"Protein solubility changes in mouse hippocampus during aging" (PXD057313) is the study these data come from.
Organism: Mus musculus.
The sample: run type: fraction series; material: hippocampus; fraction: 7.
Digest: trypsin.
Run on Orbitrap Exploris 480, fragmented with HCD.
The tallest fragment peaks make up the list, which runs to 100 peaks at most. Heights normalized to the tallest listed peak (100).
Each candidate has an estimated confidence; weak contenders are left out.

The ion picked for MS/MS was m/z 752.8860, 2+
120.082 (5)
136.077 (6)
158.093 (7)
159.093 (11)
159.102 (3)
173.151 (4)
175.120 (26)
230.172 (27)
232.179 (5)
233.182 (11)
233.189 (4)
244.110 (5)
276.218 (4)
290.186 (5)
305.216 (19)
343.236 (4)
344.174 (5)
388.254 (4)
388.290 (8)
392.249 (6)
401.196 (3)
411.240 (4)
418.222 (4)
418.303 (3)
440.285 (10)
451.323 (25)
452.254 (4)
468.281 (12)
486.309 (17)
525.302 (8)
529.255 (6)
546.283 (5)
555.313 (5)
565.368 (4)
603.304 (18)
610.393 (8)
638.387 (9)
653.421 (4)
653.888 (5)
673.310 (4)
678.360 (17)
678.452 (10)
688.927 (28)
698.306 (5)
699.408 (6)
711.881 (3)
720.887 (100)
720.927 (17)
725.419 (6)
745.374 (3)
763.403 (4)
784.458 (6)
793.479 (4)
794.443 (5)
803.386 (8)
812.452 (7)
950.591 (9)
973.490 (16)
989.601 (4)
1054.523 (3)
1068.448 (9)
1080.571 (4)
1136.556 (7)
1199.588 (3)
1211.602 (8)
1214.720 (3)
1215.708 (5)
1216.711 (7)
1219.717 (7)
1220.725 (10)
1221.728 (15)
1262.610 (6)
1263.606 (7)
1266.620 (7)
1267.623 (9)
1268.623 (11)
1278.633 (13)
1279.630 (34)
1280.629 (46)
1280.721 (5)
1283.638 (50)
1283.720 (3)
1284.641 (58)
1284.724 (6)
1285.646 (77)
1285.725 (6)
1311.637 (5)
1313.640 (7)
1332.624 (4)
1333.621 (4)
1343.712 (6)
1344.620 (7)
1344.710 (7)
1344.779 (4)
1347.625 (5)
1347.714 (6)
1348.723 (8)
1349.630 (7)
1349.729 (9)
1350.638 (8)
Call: (tmtpro)-YGLSSM(ox)QGWR
Confidence in the match: probable
Formula: C60[13C]7H102N16[15N]2O19S
Bond coverage: 8 of 9
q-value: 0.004
Order taken from the database: G8-W9
Fragment assignments: 136.077 (imm Y); 158.093 (y1-NH3); 159.093 (imm W); 175.120 (y1); 305.216 (cleaved tag); 344.174 (y2-NH3); 401.196 (y3-NH3); 418.222 (y3); 440.285 (a1); 468.281 (b1); 525.302 (b2); 529.255 (y4-NH3); 546.283 (y4); 610.393 (a3); 638.387 (b3); 720.887 (prec-CH4SO++); 725.419 (b4); 784.458 (a5); 794.443 (b5-H2O); 803.386 (y7-CH4SO); 812.452 (b5); 973.490 (y9-CH4SO); 1080.571 (b8-CH4SO)